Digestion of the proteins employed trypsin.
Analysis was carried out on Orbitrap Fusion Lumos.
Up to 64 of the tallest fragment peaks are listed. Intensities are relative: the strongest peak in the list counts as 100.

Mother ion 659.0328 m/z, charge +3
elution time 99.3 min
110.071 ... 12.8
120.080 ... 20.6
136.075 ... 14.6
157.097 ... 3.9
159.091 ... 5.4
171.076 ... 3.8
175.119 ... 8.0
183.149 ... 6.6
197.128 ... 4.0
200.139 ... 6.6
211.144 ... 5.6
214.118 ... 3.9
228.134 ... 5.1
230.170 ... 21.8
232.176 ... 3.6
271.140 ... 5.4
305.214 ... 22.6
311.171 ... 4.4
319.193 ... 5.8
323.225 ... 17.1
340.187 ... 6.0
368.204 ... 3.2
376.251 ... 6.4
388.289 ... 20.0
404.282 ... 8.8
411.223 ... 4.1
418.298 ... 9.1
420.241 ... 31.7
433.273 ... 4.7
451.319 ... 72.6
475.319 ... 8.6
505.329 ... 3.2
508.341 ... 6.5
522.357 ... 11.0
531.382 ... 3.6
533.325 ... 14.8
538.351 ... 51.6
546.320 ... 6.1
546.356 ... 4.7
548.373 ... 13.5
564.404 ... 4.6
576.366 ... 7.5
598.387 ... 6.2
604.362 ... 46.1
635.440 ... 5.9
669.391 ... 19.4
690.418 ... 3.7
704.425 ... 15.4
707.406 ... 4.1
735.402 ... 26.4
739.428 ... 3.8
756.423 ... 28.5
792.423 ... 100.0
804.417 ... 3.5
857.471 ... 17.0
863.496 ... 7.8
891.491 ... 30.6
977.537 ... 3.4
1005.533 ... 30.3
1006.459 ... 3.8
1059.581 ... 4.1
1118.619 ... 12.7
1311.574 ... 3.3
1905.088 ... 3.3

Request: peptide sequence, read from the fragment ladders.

Precursor m/z 659.0328 at 3+ works out to 1974.077 Da neutral mass.

Starting from water plus a proton (19.018), the y series reads from the C-terminus:
y1 451.319: +432.301 = K(+304.21)
y2 538.351: +87.032 = S
y3 669.391: +131.040 = M
y4 756.423: +87.032 = S
y5 857.471: +101.048 = T
From the last y ion to the intact peptide (MH+): 1117.61 = a stretch of undetermined residues

b series, N-terminal residue first, counted from a proton (1.007):
b1 420.241: +419.234 = a gap consistent with D, after taking off the terminal +304.21
b2 533.325: +113.084 = L/I
b3 604.362: +71.037 = A
b4 735.402: +131.040 = M
b5 792.423: +57.021 = G
b6 891.491: +99.068 = V
b7 1005.533: +114.042 = N
b8 1118.619: +113.086 = L/I

These steps get as far as [419.234]LAMGVNLTSMSK(tmtpro), leaving the gaps open. L stands for leucine or isoleucine, which have the same mass.

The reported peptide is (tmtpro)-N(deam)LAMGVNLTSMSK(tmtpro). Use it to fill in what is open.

419.234: (tmtpro)-N(deam), 419.234 by calculation
Its calculated mass is 1974.078 Da, and the precursor gives 1974.077.

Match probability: 0.99
Assignments: internal GV = 157.097, internal NL-CO = 200.139, internal VN = 214.118, internal NL = 228.134, internal GVN = 271.140, whole tag = 305.214, b1 = 420.241, y1 = 451.319, a2 = 505.329, b2 = 533.325, y2 = 538.351, a3 = 576.366, b3 = 604.362, y3 = 669.391, a4 = 707.406, b4 = 735.402, y4 = 756.423, b5 = 792.423, y5 = 857.471, a6 = 863.496, b6 = 891.491, a7 = 977.537, b7 = 1005.533, b8 = 1118.619